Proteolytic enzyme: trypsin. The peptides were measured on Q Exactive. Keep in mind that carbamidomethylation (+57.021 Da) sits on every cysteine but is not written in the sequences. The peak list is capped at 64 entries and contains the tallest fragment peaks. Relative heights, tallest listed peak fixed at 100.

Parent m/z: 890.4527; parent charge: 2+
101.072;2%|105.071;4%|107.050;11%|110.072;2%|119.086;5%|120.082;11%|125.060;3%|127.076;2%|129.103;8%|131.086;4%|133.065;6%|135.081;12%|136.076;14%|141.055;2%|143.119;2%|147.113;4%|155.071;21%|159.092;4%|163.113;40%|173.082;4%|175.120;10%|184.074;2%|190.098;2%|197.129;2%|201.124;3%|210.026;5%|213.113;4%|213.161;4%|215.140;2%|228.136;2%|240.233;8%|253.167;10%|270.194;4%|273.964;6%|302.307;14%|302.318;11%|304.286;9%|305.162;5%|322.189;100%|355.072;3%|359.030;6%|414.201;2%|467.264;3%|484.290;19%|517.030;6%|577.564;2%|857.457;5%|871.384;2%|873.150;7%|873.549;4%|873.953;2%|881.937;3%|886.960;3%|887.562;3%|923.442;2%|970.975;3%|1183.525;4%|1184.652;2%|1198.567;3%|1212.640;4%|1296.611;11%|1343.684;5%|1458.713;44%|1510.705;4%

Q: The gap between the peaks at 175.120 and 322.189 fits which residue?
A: The peaks are 147.069 apart, matching phenylalanine (F) with residue mass 147.068.

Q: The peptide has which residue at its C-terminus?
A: Arginine, symbol R.

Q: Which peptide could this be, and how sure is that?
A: IRVDIMENQIMDFR [99%]

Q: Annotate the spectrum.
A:
- y1, 175.120
- y2, 322.189
- y7, 923.442
- y9, 1183.525
- y10, 1296.611
- y12, 1510.705
- b2, 270.194
- b4, 484.290
- b7, 857.457
- b10, 1212.640
- b11, 1343.684
- b12, 1458.713
- y2-NH3, 305.162
- b2-NH3, 253.167
- b4-NH3, 467.264
- a10, 1184.652
- parent-NH3 2+, 881.937
- immonium Q, 101.072
- immonium F, 120.082

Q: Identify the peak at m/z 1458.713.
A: Peak at m/z 1458.713, assigned b12: the first 12 residues (IRVDIMENQIMD), charge 1+.